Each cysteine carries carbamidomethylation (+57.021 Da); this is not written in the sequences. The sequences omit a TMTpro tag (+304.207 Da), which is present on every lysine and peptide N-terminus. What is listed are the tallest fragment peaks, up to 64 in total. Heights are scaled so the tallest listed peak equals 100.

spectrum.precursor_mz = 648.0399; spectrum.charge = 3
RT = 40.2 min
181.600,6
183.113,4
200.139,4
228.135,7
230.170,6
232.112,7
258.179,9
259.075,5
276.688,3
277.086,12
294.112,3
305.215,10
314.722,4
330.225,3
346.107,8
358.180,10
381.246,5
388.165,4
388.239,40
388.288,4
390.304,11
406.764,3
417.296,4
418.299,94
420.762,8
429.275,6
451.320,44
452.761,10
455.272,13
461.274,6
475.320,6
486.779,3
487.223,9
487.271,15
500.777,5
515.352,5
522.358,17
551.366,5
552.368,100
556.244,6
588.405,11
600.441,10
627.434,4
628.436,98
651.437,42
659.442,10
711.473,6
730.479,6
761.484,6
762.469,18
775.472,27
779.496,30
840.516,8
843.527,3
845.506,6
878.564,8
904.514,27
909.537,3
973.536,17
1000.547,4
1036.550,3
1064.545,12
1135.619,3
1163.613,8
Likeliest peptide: LPLM(ox)ECVQVTK
How sure: firm, 99%
Chemical formula: C73[13C]14H150N16[15N]4O24S2
Calculated mass: 1941.0924 Da
Error: +2.8 ppm
Bonds covered: 10 of 10
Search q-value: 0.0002
Observed mass: 1941.098 Da
Fragment ions: y1 +K = 451.320; y2 +T = 552.368; y2^2 = 276.688; y3 +V = 651.437; y4 +Q = 779.496; y5 +V = 878.564; b1 +L = 418.299; b2 +P = 515.352; b3 +L = 628.436; b4 +M(ox) = 775.472; b5 +E = 904.514; b6 +C = 1064.545; b7 +V = 1163.613; y4-H2O = 761.484; y4-NH3 = 762.469; y4-H2O^2 = 381.246; b4-CH4SO = 711.473; b5-CH4SO = 840.516; b6-CH4SO = 1000.547; a1 = 390.304; a3 = 600.441; a6 = 1036.550; a7 = 1135.619; int. VQ-CO = 200.139; int. VQ = 228.135; int. M(ox)E-H2O = 259.075; int. M(ox)E = 277.086; int. PLM(ox) = 358.180; int. CVQ = 388.165; int. PLM(ox)E = 487.223; intact tag = 305.215
Another precursor seems to contribute: GILAADESTGSIAK/3 at m/z 647.71, with b2 = 475.320; y2 = 522.358; b3 = 588.405; b4 = 659.442; b5 = 730.479; b6 = 845.506

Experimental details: The sample material stems from Mus musculus. The proteins were cleaved with trypsin. Measured on Orbitrap Eclipse (HCD).